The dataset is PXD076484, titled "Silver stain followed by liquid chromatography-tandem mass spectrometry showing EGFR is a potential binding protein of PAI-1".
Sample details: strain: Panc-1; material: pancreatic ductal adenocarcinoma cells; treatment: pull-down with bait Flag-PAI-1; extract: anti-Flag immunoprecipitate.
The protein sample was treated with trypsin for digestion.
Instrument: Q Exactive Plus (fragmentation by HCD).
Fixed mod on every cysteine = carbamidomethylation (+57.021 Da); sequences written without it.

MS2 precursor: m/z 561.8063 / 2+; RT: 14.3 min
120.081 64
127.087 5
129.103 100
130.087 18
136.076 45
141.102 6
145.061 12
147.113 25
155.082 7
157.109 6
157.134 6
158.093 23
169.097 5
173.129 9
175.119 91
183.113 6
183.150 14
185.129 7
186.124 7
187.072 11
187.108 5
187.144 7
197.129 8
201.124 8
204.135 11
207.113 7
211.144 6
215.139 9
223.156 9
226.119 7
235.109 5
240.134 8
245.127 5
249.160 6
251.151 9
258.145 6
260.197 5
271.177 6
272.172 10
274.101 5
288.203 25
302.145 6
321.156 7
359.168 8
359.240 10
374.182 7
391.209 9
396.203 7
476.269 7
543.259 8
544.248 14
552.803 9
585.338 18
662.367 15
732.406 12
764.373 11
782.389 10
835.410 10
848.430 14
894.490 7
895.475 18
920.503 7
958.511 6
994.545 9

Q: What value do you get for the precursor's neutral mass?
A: 1121.598 Da, where the mass equals 2 times (m/z − 1.00728).

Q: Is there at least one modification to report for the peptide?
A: The answer is no.

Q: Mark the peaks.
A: 175.119: y1 +R, 288.203: y2 +L, 359.240: y3 +A, 585.338: y5 +PE, 732.406: y6 +F, 235.109: b2 +FS, 391.209: b3 +R, 764.373: b6 +FPE, 835.410: b7 +A, 157.109: y1-H2O, 158.093: y1-NH3, 271.177: y2-NH3, 958.511: y8-NH3, 374.182: b3-NH3, 207.113: a2, 552.803: p-H2O^2+, 120.081: imm F

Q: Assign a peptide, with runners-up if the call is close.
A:
#1 FSRFPEALR	confident, 99%

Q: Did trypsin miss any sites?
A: Number missed: 1, directly after R3.